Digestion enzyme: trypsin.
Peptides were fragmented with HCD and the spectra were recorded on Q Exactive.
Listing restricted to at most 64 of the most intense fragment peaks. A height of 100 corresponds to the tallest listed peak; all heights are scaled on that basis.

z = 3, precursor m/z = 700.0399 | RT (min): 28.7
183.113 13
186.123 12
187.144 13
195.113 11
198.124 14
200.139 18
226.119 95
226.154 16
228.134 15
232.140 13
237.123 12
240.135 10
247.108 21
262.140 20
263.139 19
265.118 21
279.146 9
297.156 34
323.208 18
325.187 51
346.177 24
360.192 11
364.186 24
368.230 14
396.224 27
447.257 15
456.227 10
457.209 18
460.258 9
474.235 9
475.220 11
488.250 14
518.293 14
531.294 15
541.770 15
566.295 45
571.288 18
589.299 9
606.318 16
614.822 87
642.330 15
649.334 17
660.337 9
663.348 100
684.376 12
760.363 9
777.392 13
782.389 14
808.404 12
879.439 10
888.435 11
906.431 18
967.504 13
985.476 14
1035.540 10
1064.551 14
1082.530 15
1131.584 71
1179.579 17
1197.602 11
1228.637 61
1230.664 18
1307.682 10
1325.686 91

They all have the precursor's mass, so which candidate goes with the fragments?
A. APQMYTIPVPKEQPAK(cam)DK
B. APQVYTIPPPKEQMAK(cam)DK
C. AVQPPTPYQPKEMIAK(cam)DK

Result: B, APQVYTIPPPKEQMAK(cam)DK. Ion matches (b and y): 4 for A, 15 for B and 4 for C.

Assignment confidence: very likely
Labelled peaks:
int PP 195.11
int PQ-CO 198.12
int QV-CO 200.14
int PQ 226.12
int PK 226.15
int QV 228.13
int YT-CO 237.12
int YT-H2O 247.11
y2 262.14
int VY 263.14
int YT 265.12
b3-H2O 279.15
b3 297.16
int PPK 323.21
int PQV 325.19
int VYT-H2O 346.18
int VYT 364.19
a4 368.23
b4 396.22
y3 447.26
int PQVY 488.25
y4 518.29
y9++ 566.30
int PQVYT 589.30
y10++ 614.82
b6-H2O 642.33
y5 649.33
b6 660.34
y11++ 663.35
y6-NH3 760.36
y6 777.39
y7 906.43
b17-H2O++ 967.50
y9 1131.58
y10 1228.64
y11-H2O 1307.68
y11 1325.69